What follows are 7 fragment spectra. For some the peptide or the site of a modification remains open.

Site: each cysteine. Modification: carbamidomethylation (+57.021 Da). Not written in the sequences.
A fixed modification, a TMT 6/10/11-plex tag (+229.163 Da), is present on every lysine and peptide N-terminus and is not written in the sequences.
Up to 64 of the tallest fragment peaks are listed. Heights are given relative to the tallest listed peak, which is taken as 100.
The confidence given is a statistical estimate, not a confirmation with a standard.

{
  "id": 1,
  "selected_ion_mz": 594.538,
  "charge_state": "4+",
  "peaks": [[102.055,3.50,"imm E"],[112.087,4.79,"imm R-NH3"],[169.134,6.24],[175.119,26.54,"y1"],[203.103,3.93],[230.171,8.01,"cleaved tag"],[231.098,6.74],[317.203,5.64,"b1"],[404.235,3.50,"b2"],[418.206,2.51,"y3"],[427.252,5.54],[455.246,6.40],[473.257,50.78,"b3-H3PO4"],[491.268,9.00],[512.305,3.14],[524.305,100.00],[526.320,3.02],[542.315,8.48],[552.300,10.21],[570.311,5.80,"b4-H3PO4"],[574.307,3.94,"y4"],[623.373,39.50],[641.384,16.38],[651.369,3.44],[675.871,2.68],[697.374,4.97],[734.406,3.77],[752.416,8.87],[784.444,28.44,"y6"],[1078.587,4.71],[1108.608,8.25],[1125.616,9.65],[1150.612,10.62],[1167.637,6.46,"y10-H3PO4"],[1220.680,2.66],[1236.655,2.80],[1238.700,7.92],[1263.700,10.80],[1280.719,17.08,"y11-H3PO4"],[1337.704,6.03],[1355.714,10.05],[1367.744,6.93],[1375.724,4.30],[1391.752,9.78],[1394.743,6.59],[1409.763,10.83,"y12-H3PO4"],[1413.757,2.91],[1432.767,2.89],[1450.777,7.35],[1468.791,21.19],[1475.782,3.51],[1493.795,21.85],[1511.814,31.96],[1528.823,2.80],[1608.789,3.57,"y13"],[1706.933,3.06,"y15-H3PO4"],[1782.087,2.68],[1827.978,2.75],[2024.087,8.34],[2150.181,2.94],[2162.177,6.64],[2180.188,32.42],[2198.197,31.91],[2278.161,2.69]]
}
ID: SSS[Phospho]PVTELASRS[Phospho]PIRQDR (0.75); else SSS[Phospho]PVTELAS[Phospho]RSPIRQDR (0.15); else SSSPVT[Phospho]ELASRS[Phospho]PIRQDR (0.10)
Source protein: Serine/arginine repetitive matrix protein 2 (SRRM2, Q9UQ35)

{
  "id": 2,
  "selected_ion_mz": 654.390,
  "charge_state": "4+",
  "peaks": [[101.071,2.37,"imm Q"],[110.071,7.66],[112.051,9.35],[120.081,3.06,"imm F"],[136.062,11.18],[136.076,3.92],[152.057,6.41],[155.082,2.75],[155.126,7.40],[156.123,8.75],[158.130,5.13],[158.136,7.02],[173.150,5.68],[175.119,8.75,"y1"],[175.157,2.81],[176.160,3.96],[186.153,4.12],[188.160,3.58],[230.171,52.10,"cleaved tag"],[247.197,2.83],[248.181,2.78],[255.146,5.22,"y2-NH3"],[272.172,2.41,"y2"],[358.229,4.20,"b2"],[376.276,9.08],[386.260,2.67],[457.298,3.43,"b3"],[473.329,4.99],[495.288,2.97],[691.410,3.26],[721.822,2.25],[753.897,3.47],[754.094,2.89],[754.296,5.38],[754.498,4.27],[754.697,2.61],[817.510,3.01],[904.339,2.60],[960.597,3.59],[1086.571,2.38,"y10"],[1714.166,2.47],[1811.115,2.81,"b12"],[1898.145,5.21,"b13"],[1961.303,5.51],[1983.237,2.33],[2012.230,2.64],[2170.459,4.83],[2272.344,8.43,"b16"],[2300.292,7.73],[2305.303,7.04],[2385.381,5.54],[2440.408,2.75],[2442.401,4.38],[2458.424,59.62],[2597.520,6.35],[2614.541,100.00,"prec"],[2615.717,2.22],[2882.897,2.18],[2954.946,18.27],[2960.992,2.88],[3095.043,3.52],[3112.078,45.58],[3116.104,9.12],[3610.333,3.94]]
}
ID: GAVQTAGKKGPQSLFNAPR (0.90)
Theoretical neutral mass: 2613.5323 Da | Intensity explained: 37% | Source protein: 28S rRNA (cytosine(4447)-C(5))-methyltransferase (NOP2, P46087)

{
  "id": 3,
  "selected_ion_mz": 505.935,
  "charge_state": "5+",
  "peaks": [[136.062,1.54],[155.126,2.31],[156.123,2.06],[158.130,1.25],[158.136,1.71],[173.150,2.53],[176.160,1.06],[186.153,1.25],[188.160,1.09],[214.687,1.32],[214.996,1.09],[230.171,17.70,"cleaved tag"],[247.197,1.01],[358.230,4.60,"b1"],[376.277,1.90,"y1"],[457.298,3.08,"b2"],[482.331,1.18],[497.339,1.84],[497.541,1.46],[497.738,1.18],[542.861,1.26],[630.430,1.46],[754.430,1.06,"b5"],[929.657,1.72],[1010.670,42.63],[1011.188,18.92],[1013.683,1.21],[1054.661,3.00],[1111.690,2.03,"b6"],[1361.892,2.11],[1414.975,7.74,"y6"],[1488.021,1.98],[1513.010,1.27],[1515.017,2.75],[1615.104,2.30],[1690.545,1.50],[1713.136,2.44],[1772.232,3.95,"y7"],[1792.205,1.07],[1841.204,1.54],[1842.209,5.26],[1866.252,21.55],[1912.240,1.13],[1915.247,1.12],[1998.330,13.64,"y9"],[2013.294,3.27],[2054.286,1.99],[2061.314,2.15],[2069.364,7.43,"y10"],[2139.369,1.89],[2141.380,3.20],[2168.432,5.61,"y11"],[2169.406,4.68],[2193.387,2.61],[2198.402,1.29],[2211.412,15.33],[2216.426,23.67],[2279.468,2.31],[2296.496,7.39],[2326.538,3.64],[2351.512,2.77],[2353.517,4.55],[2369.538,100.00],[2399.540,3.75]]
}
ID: QVAPEKPVKKQK (0.90)
Theoretical neutral mass: 2524.6443 Da | Intensity explained: 17% | Source protein: Activated RNA polymerase II transcriptional coactivator p15 (SUB1, P53999)

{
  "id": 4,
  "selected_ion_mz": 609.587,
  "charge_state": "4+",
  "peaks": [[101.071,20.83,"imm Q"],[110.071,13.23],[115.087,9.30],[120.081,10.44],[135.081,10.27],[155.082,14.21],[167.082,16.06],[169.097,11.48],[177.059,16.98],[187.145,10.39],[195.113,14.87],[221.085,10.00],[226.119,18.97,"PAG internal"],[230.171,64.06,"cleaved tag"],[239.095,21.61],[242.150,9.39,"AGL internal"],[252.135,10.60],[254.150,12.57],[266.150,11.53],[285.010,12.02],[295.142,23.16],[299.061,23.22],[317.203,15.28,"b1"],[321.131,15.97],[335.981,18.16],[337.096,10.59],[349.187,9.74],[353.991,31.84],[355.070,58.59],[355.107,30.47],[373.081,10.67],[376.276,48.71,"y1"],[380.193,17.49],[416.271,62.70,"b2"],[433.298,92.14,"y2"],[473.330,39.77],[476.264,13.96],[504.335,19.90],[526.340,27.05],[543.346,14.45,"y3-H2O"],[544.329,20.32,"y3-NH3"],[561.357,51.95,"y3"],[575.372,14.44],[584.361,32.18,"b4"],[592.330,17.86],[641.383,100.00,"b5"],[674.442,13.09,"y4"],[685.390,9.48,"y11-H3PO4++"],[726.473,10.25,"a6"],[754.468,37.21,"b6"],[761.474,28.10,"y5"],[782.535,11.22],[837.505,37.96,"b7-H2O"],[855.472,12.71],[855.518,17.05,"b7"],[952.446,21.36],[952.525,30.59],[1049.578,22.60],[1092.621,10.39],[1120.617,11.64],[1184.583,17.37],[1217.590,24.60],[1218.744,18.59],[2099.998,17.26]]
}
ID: SVPAGLTLQSVS[Phospho]PQSLQGK (0.65); else SVPAGLTLQS[Phospho]VSPQSLQGK (0.30)
Source protein: Pleckstrin homology domain-containing family A member 5 (PLEKHA5, Q9HAU0)

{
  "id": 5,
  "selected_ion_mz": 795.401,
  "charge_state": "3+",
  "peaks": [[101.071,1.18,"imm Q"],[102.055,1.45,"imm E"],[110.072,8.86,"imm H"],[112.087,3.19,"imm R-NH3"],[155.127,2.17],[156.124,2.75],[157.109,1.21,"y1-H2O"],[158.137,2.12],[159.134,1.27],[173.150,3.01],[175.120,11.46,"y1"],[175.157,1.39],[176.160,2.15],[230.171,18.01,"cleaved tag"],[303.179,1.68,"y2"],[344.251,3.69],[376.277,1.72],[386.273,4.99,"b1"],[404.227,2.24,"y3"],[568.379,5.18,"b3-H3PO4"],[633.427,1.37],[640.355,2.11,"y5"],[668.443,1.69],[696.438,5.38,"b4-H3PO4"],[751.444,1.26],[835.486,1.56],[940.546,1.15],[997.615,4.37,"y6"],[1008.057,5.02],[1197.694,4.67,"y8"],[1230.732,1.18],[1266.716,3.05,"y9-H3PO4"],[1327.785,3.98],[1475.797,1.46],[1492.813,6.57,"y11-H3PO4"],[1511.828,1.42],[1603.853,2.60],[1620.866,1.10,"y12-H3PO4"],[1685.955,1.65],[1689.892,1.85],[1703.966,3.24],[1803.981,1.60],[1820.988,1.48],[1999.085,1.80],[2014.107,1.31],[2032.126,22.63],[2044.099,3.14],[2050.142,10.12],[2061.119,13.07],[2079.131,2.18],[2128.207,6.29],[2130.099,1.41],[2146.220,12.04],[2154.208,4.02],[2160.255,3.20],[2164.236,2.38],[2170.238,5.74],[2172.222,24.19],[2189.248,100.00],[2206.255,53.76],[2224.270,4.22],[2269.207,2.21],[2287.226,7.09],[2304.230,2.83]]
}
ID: RLS[Phospho]QPES[Phospho]AEKHVTQR (0.90)
Theoretical neutral mass: 2383.1816 Da | Intensity explained: 20% | Source protein: Apoptotic chromatin condensation inducer in the nucleus (ACIN1, Q9UKV3)

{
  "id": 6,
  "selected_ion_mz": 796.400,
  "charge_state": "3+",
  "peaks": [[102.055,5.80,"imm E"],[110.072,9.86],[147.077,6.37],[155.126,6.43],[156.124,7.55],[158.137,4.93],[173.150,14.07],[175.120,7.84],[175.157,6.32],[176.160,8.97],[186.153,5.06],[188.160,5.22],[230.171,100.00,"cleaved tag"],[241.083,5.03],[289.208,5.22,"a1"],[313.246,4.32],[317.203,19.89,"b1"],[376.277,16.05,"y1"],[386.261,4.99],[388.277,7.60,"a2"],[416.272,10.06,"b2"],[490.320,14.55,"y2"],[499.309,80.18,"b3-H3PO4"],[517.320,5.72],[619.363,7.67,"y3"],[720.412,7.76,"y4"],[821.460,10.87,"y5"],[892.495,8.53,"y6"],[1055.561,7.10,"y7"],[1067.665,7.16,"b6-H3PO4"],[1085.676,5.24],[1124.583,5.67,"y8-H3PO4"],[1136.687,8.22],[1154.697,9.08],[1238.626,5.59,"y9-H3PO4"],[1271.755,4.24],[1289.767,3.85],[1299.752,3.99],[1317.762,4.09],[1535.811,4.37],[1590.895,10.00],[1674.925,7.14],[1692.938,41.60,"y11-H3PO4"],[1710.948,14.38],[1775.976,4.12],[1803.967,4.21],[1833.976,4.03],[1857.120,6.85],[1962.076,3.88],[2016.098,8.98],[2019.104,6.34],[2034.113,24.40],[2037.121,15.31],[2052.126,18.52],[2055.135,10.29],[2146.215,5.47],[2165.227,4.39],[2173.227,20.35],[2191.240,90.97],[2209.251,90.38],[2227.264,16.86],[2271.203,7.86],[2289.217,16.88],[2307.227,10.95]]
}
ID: SVT[Phospho]PKNS[Phospho]YATTENK (0.95)
Theoretical neutral mass: 2386.1791 Da | Intensity explained: 40% | Source protein: BAR/IMD domain-containing adapter protein 2 (BAIAP2, Q9UQB8)

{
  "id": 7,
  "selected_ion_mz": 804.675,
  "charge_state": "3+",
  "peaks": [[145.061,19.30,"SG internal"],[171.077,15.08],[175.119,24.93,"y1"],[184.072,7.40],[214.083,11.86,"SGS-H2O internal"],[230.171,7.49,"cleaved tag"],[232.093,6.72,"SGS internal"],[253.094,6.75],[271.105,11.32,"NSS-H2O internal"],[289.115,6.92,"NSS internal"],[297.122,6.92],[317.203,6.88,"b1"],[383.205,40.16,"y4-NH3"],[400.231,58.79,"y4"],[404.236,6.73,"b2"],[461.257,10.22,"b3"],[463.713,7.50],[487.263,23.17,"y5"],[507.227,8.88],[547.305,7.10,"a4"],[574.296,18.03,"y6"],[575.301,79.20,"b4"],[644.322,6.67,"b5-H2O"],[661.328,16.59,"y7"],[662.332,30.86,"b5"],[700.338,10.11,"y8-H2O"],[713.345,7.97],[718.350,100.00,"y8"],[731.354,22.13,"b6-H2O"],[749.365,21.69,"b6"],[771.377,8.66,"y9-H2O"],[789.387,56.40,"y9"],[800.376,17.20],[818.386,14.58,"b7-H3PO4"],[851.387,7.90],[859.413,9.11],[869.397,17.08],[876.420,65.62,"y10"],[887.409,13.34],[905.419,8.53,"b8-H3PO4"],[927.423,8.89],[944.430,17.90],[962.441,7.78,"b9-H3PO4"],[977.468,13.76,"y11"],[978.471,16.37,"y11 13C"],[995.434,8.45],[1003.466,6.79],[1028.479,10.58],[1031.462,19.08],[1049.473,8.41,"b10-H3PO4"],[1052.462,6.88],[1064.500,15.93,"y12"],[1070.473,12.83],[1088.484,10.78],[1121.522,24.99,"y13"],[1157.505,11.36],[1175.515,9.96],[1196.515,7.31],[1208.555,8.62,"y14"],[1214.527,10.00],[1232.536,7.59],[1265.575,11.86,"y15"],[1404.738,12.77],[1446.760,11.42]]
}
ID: SSGNSSS[Phospho]SGSGSGSTSAGSSSPGAR (0.45); else SSGNSSSS[Phospho]GSGSGSTSAGSSSPGAR (0.35); else SSGNSSSSGS[Phospho]GSGSTSAGSSSPGAR (0.15)
Source protein: Aspartyl/asparaginyl beta-hydroxylase (ASPH, Q12797)

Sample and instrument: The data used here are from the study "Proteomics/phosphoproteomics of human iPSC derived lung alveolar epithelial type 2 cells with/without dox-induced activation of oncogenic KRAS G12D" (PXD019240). The sample comes from Homo sapiens. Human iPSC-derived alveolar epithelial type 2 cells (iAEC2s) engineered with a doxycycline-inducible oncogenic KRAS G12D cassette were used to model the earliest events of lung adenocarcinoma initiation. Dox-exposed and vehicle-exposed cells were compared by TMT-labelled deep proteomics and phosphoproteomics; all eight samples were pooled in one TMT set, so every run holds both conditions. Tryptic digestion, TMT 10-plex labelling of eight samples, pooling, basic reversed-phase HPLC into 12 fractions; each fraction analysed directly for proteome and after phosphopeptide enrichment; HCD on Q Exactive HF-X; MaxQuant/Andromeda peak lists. Protease for the digest: trypsin. Analysis was carried out on Q Exactive HF-X. Multiply charged fragments may be listed at their singly charged m/z, since the data were charge-deconvoluted.